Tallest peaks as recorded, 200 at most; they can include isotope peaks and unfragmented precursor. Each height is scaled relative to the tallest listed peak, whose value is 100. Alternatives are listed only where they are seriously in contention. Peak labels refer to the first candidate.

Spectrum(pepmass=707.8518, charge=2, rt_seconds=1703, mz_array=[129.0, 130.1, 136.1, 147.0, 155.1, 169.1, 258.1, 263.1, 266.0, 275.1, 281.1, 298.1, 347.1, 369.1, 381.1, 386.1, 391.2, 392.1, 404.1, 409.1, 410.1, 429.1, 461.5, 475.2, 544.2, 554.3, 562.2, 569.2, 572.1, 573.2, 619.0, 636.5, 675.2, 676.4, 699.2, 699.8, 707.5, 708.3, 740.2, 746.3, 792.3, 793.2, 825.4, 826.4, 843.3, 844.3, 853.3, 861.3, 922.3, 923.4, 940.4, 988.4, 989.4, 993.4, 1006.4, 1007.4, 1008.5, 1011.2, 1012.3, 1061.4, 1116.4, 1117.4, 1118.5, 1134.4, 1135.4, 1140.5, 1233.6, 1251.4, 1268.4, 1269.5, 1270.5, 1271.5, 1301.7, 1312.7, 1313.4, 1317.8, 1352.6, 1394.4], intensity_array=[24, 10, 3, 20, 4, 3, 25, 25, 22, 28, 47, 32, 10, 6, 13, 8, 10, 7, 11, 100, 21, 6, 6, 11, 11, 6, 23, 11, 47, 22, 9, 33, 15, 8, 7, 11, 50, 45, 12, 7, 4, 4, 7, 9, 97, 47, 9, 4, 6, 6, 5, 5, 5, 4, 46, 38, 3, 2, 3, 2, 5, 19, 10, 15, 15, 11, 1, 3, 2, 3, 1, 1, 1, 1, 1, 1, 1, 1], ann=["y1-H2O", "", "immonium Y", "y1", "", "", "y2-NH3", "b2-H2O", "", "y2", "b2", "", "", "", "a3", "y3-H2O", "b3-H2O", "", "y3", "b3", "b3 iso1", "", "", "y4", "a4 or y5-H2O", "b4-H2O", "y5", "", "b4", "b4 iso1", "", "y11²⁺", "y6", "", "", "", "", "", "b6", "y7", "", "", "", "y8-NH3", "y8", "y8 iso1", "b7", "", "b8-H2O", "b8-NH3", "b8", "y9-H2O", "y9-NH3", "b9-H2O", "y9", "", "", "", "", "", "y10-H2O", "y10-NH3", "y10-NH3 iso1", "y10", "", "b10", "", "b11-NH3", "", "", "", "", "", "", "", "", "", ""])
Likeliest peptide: [Acetyl]-THQYPALSAEQK (0.99)
Elemental formula: C62H95N17O21
Bond coverage: 11 of 11
Observed mass: 1413.689 Da

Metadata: Biological source: Xenopus laevis. The peptides come from proteins digested with trypsin. How were the spectra acquired? On Orbitrap Fusion, using HCD. Low-resolution MS/MS; allow 0.5 m/z on fragment masses.